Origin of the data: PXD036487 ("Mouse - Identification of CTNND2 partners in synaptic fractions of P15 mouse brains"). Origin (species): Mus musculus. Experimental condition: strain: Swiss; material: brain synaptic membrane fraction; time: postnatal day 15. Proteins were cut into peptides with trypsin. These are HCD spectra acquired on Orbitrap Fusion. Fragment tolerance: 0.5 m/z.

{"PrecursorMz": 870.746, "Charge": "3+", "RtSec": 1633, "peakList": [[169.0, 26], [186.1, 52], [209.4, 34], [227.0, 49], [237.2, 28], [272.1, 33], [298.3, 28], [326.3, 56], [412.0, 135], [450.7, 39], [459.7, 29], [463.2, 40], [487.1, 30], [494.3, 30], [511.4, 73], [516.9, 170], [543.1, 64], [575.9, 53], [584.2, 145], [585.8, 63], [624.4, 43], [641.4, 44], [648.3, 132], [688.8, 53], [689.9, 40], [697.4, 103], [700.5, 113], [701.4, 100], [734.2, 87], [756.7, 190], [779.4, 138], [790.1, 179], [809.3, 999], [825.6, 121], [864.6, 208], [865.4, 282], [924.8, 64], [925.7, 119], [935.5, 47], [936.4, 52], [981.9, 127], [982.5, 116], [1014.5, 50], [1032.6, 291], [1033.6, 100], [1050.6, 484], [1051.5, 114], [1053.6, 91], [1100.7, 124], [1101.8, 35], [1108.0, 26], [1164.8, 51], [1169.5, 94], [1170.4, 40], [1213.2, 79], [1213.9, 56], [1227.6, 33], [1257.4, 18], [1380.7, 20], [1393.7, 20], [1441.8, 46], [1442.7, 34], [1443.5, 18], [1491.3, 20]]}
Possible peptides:
1. ANPEVHNYQPQYHPDVHPSQPR (very high, 99%)
Formula: C115H164N36O35 | Backbone bonds with an ion: 15 of 21 | Protein match: Band 4.1-like protein 4B (Epb41l4b, Q9JMC8) | Position in protein: 440-461 | Measured neutral mass: 2609.216 Da | Order not fixed by the main ion series: A1-N2, Q11-Y12, D15-H17, S19-Q20, P21-R22
Matched peaks: y20^3+ at 809.3, y17^2+ at 1050.6, y9 at 1032.6, b13^2+ at 790.1, y9^2+ at 516.9, y5 at 584.2, y13^2+ at 779.4, b4 at 412.0, b6 at 648.3, y16^2+ at 981.9, y9 isotope at 1033.6, y10 at 1169.5, b9 or b18-18^2+ at 1053.6, y20^2+ at 1213.2, y15^2+ at 924.8, b10^2+ at 575.9, b16-18^2+ at 936.4, b2 at 186.1, y19^2+ at 1164.8, y8 at 935.5, b8^2+ at 463.2, y10 isotope at 1170.4, y2 at 272.1, b5-17 at 494.3, y4 at 487.1, b2-17 at 169.0